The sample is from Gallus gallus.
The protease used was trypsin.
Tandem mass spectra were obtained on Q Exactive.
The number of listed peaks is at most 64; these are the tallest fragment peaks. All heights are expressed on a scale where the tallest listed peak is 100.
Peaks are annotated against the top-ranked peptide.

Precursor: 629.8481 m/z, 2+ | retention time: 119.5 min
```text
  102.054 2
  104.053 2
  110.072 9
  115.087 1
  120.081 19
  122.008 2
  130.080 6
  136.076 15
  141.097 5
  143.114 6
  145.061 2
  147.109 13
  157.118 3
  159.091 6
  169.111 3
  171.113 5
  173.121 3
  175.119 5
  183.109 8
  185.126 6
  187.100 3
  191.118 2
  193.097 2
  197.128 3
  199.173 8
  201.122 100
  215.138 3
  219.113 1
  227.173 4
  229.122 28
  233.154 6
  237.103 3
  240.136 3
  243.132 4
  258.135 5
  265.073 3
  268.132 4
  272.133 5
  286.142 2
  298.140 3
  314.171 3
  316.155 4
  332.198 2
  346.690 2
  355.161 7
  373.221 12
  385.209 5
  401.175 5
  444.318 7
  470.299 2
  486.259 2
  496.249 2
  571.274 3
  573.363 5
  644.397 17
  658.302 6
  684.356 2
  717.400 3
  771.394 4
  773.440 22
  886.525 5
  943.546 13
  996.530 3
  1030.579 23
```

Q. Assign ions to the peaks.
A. 201.122 is a2; 229.122 is b2; 1030.579 is y10; 773.440 is y7; 644.397 is y6; 943.546 is y9; 444.318 is y4; 355.161 is b4-H2O; 573.363 is y5; 385.209 is internal-AEAL; 886.525 is y8; 171.113 is internal-GL; 243.132 is internal-LE; 215.138 is internal-LE-CO; 314.171 is internal-LEA; 298.140 is b3-H2O; 102.054 is imm. E; 486.259 is b5; 145.061 is internal-SG

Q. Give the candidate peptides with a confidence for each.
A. DLSGLEAEALLK
Estimated confidence: high, 99%
Not ruled out: none in contention

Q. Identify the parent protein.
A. Tyrosine-protein phosphatase non-receptor type (PTPN6, A0A3Q2UCN1), residues 10 to 21 (other genes whose proteins hold it: 2).

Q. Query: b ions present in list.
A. b2 and b5.